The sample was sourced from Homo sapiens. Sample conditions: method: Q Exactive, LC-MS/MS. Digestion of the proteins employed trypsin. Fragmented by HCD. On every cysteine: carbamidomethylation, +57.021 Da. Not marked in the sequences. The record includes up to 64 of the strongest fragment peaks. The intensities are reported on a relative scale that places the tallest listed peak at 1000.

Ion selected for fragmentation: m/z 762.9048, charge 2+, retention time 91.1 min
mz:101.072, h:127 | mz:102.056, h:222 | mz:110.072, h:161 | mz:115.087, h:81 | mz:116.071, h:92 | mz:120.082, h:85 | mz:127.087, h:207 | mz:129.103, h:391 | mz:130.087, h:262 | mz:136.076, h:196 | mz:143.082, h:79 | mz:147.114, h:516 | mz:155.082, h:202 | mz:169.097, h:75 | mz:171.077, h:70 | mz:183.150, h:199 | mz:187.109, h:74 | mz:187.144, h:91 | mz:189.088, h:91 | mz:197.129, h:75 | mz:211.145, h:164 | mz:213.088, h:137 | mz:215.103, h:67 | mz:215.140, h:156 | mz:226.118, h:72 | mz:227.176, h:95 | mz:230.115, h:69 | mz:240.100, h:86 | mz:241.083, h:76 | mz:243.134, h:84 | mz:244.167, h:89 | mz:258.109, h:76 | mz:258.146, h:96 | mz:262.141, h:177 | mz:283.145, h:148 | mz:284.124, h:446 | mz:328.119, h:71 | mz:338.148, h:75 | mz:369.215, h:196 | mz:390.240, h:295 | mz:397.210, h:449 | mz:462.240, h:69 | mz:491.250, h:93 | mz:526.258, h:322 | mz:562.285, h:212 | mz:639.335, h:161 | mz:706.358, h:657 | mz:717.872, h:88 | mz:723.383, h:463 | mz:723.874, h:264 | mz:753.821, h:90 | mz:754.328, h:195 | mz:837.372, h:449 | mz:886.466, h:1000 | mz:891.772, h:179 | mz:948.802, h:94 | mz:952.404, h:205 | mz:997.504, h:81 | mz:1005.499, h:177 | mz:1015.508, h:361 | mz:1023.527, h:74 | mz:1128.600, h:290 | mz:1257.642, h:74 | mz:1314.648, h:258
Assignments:
y(1) +K 147.114
y(2) +N(+0.98) 262.141
y(4) +TQ 491.250
y(5) +A 562.285
y(8) +PVQ 886.466
y(9) +E 1015.508
y(10) +L 1128.600
y(11) +E 1257.642
y(12) +G 1314.648
y(13)²⁺ +P 706.358
b(2) +LP 211.145
b(4) +GE 397.210
b(6) +LE 639.335
y(1)-H2O 129.103
y(1)-NH3 130.087
y(9)-H2O 997.504
a(2) 183.150
a(4) 369.215
int. PG-CO 127.087
int. PG 155.082
int. PV 197.129
int. EL-CO 215.140
int. TQ 230.115
int. EL 243.134
int. PGE 284.124
Imm-Q 101.072
Imm-E 102.056
Assignment: LPGELEPVQATQN(+0.98)K, 98%
Modifications: deamidation on N13
Backbone bonds with an ion: 10 of 13
Neutral mass: 1523.795 Da